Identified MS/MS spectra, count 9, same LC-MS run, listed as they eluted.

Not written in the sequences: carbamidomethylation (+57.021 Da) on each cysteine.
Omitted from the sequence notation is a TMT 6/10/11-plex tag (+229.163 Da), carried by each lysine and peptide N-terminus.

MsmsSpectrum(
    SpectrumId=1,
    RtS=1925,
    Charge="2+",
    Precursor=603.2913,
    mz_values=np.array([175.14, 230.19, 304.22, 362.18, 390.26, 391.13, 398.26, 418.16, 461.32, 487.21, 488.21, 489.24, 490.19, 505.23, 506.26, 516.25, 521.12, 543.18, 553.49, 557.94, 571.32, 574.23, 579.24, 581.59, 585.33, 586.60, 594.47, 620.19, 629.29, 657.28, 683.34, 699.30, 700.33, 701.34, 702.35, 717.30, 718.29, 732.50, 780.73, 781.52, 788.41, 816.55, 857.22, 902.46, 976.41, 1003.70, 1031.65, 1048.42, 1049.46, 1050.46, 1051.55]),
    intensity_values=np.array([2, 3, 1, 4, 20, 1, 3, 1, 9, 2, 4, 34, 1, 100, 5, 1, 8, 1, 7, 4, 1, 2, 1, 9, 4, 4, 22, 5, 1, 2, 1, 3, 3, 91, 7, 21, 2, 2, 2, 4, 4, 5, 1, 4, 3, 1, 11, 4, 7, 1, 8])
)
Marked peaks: 175.14 [y1], 304.22 [y2], 505.23 [y4], 620.19 [y5], 717.30 [y6], 816.55 [y7], 390.26 [b1], 489.24 [b2], 701.34 [b4], 788.41 [b5], 902.46 [b6], 1031.65 [b7], 487.21 [y4-18], 488.21 [y4-17], 699.30 [y6-18], 700.33 [y6-17], 683.34 [b4-18], 362.18 [a1], 461.32 [a2], 594.47 [p-18^2], 391.13 [b1+i], 490.19 [b2+i], 506.26 [y4+i], 702.35 [b4+i], 718.29 [y6+i]
ID: CVPN(+0.98)SNER
Confidence: 99%
Mods: deamidation on N4

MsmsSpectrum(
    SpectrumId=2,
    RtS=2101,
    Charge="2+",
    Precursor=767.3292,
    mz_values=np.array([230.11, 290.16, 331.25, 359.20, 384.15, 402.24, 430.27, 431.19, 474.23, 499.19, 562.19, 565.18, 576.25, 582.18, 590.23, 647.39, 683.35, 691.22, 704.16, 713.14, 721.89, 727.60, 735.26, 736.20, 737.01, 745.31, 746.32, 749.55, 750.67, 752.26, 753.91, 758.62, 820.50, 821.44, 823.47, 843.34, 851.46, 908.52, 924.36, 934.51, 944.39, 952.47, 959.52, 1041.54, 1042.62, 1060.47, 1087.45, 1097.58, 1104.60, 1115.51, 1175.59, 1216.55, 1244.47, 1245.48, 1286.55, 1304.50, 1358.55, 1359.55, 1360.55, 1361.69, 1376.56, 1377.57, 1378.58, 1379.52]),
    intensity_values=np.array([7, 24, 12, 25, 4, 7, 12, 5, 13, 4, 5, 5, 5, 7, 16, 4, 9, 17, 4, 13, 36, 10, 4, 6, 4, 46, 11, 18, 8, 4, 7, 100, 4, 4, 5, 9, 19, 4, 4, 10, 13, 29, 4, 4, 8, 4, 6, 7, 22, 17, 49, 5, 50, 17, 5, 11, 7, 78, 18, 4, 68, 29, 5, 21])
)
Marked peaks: 290.16 [y2], 582.18 [y4], 683.35 [y5], 843.34 [y6], 944.39 [y7], 1104.60 [y8], 1175.59 [y9], 359.20 [b1], 430.27 [b2], 590.23 [b3], 691.22 [b4], 851.46 [b5], 952.47 [b6], 1115.51 [b7], 1244.47 [b8], 1359.55 [b9], 565.18 [y4-17], 934.51 [b6-18], 1097.58 [b7-18], 331.25 [a1], 562.19 [a3], 823.47 [a5], 924.36 [a6], 1216.55 [a8], 758.62 [p-18^2], 431.19 [b2+i], 1245.48 [b8+i], 1360.55 [b9+i]
ID: EACTCTYEDR
Confidence: 99%
Mods: only the fixed ones; Taxon: Homo sapiens; Cleavage: one end was not made by the enzyme

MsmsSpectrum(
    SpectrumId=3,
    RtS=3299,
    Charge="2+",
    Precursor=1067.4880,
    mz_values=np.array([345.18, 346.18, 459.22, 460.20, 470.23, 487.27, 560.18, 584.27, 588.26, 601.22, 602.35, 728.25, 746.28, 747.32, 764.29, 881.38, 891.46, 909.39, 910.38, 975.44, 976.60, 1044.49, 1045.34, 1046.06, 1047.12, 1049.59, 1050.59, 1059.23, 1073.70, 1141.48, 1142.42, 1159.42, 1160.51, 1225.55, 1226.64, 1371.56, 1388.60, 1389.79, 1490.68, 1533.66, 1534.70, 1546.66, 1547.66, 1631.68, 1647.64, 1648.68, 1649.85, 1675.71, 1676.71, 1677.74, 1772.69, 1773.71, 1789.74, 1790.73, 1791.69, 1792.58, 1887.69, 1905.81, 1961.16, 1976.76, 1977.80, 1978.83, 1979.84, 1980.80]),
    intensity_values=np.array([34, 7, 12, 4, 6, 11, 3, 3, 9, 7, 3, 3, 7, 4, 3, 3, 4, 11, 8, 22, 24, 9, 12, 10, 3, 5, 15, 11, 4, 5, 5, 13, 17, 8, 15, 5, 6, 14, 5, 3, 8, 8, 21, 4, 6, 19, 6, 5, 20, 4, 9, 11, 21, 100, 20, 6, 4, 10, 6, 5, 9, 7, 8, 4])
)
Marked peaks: 487.27 [y4], 601.22 [y5], 764.29 [y6], 975.44 [y8], 1225.55 [y10], 1388.60 [y11], 1546.66 [y13], 1675.71 [y14], 1789.74 [y15], 345.18 [b1], 459.22 [b2], 588.26 [b3], 909.39 [b6], 1159.42 [b8], 1533.66 [b11], 1647.64 [b12], 470.23 [y4-17], 584.27 [y5-17], 1371.56 [y11-17], 1772.69 [y15-17], 728.25 [b5-18], 891.46 [b6-18], 1141.48 [b8-18], 1142.42 [b8-17], 560.18 [a3], 881.38 [a6], 1044.49 [a7 or y9-18], 1059.23 [p-17^2], 460.20 [b2+i], 602.35 [y5+i], 910.38 [b6+i], 1773.71 [y15-17+i]
ID: N(+0.98)NEGTYYSPNYNPQSR
Confidence: 95%
Also possible: NN(+0.98)EGTYYSPNYNPQSR (prob. 5%)
Mods: deamidation on N1; Taxon: Homo sapiens

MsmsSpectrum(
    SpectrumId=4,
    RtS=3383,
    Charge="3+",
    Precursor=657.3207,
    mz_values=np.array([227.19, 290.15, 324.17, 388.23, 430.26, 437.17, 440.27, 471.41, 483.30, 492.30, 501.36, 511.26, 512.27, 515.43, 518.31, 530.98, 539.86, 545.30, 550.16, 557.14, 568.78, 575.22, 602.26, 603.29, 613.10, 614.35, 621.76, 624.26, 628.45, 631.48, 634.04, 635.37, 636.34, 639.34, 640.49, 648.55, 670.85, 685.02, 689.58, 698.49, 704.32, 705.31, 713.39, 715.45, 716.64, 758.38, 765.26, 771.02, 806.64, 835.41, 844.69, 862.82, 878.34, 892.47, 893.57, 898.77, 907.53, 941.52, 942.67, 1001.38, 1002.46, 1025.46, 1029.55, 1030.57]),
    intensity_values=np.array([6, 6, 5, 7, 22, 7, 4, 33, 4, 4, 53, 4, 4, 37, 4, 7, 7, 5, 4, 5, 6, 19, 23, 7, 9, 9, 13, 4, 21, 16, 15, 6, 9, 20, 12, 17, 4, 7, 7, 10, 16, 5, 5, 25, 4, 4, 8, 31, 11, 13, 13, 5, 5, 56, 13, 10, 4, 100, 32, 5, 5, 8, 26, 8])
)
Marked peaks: 430.26 [y4], 545.30 [y5], 602.26 [y6], 715.45 [y7], 941.52 [y9], 471.41 [y9^2], 539.86 [y10^2], 634.04 [y12^2], 698.49 [y13^2], 575.22 [b3], 704.32 [b4], 835.41 [b5], 892.47 [b6], 1029.55 [b7], 515.43 [b7^2], 628.45 [b9^2], 685.02 [b10^2], 713.39 [b11^2], 771.02 [b12^2], 806.64 [b13^2], 898.77 [b15^2], 603.29 [y6+i], 705.31 [b4+i], 716.64 [y7+i], 893.57 [b6+i], 942.67 [y9+i], 1030.57 [b7+i]
ID: TEDEMGHPEIGDAIAR
Confidence: 99%
Mods: only the fixed ones; Taxon: Homo sapiens; Cleavage: one end was not made by the enzyme

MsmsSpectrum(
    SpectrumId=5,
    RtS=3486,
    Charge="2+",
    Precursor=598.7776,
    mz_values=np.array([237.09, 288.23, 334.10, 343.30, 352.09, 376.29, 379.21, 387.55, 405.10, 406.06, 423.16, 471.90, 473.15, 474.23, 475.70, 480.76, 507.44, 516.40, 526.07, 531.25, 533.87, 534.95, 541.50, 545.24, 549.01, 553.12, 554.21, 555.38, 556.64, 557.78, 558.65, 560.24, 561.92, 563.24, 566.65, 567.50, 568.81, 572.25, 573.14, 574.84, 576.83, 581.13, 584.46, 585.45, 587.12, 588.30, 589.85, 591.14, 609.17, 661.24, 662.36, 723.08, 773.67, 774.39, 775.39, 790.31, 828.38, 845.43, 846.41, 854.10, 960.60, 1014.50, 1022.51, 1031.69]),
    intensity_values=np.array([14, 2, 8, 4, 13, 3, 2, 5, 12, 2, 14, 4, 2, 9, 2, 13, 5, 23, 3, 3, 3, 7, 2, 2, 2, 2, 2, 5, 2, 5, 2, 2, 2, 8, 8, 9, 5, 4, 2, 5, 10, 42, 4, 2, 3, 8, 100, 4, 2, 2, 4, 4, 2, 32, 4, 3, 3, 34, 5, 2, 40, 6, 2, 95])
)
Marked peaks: 237.09 [y2], 352.09 [y3], 423.16 [y4], 609.17 [y6], 343.30 [b1], 474.23 [b2], 588.30 [b3], 774.39 [b5], 845.43 [b6], 960.60 [b7], 1031.69 [b8], 334.10 [y3-18], 405.10 [y4-18], 591.14 [y6-18], 828.38 [b6-17], 1014.50 [b8-17], 589.85 [p-18^2], 406.06 [y4-18+i], 775.39 [b5+i], 846.41 [b6+i]
ID: IMNGEADAM(+15.99)
Confidence: 99%
Mods: oxidation on M9; Taxon: Homo sapiens; Cleavage: one end was not made by the enzyme

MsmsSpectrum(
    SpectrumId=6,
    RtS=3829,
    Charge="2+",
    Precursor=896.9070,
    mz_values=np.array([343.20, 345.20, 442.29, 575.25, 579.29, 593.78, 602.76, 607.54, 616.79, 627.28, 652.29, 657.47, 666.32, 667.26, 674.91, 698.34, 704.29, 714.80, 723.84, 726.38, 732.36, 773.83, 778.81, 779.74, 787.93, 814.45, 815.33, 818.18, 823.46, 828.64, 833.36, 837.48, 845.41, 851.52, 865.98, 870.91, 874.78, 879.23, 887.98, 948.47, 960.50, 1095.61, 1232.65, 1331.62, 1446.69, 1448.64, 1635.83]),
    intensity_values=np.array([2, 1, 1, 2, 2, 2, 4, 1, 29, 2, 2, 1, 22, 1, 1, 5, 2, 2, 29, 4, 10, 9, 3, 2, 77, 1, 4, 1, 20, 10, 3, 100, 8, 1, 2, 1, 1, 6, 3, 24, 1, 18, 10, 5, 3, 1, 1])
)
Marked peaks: 698.34 [y6], 845.41 [y7], 345.20 [b1], 704.29 [b4], 833.36 [b5], 948.47 [b6], 1095.61 [b7], 1232.65 [b8], 616.79 [b8^2], 1331.62 [b9], 666.32 [b9^2], 1446.69 [b10], 723.84 [b10^2], 787.93 [b11^2], 837.48 [b12^2], 815.33 [b5-18], 828.64 [b12-18^2], 887.98 [p-18^2]
ID: DTEEEDFHVDQVT
Confidence: 99%
Mods: only the fixed ones; Taxon: Homo sapiens; Cleavage: one end was not made by the enzyme

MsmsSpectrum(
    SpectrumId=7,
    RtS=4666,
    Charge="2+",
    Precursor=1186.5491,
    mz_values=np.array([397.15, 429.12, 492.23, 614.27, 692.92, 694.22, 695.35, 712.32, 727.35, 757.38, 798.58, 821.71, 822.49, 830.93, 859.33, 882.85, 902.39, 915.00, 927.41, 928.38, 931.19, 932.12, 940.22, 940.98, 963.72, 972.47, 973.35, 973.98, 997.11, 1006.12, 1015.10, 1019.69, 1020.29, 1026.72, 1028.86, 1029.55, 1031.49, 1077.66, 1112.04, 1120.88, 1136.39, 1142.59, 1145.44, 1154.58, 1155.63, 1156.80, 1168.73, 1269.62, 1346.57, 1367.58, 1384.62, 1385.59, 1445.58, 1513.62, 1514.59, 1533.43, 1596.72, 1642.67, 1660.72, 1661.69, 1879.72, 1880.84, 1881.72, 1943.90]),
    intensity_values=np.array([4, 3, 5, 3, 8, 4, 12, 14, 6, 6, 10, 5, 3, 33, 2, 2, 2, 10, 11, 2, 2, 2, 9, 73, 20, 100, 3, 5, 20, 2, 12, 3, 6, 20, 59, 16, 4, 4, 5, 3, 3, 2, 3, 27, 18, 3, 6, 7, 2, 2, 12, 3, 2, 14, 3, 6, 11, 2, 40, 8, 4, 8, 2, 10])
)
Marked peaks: 429.12 [y4], 712.32 [y7], 859.33 [y8], 1346.57 [y12], 1445.58 [y13], 614.27 [b3], 727.35 [b4], 798.58 [b5], 927.41 [b6], 1026.72 [b7], 1269.62 [b9], 1384.62 [b10], 1513.62 [b11], 1660.72 [b12], 830.93 [b12^2], 915.00 [b14^2], 1943.90 [b15], 972.47 [b15^2], 695.35 [y7-17], 1367.58 [b10-17], 1642.67 [b12-18], 1028.86 [y18^2 or b16^2], 928.38 [b6+i], 1385.59 [b10+i], 1514.59 [b11+i], 1661.69 [b12+i]
ID: SHCIAEVENDEM(+15.99)PADLPSL
Confidence: 99%
Mods: oxidation on M12; Taxon: Homo sapiens; Cleavage: one end was not made by the enzyme

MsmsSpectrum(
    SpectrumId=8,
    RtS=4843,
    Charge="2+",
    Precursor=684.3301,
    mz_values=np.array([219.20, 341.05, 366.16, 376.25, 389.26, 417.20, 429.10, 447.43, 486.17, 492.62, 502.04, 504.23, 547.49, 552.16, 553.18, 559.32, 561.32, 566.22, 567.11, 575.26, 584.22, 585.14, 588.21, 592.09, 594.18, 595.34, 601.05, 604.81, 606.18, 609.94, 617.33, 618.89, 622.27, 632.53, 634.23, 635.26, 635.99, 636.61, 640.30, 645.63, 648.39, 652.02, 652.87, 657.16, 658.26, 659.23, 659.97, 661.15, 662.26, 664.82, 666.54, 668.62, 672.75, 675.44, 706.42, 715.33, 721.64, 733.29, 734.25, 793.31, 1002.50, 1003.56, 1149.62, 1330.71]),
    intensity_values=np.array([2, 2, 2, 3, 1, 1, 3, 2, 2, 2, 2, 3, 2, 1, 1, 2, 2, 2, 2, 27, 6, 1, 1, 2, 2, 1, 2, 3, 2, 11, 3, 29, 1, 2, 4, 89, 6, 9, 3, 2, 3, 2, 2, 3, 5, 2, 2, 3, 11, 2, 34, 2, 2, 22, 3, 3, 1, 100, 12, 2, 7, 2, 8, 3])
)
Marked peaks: 219.20 [y2], 366.16 [y3], 635.26 [y6], 706.42 [y7], 575.26 [b3], 662.26 [b4], 733.29 [b5], 1002.50 [b8], 1149.62 [b9], 617.33 [y6-18], 715.33 [b5-18], 634.23 [a4], 675.44 [p-18^2], 734.25 [b5+i], 1003.56 [b8+i]
ID: ESESAPGDFSL
Confidence: 99%
Mods: only the fixed ones; Taxon: Homo sapiens; Cleavage: one end was not made by the enzyme

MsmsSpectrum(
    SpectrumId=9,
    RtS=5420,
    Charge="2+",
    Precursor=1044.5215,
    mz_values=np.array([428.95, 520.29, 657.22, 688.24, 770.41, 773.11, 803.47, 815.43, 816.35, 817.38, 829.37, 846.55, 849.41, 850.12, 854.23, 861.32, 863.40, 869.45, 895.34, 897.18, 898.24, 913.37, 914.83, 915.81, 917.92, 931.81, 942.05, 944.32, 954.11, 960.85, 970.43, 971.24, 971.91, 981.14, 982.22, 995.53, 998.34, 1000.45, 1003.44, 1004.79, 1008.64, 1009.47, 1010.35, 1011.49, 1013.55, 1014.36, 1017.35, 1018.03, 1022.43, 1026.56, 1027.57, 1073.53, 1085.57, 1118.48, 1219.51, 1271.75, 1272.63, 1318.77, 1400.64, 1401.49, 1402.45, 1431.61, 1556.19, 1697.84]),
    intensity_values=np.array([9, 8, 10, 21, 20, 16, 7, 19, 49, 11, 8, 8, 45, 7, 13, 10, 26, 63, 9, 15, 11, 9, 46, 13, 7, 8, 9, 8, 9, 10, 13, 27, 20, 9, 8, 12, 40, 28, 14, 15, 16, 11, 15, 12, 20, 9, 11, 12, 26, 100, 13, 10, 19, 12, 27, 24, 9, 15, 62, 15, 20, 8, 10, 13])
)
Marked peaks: 520.29 [y4], 688.24 [y6], 817.38 [y7], 1003.44 [y9], 1118.48 [y10], 1219.51 [y11], 1431.61 [y13], 657.22 [b4], 770.41 [b5], 869.45 [b6], 970.43 [b7], 1085.57 [b8], 1271.75 [b10], 1400.64 [b11], 1697.84 [b14], 1272.63 [b10+i], 1401.49 [b11+i]
ID: AQVEIVTDGEEPAEMIQ
Confidence: 99%
Mods: only the fixed ones; Taxon: Homo sapiens; Cleavage: one end was not made by the enzyme

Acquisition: The sample derives from Homo sapiens. Sample details: material: bronchoalveolar lavage fluid supernatant; mixed groups: active TB pretreatment and end of treatment in one TMT set; extract: albumin and IgG depleted, C18 StageTip fractionated peptides; fraction: fraction 1. Digestion was done with trypsin. MS instrument: Orbitrap Fusion Lumos | fragmentation: CID. Fragments were measured at unit resolution, so match them within 0.5 m/z.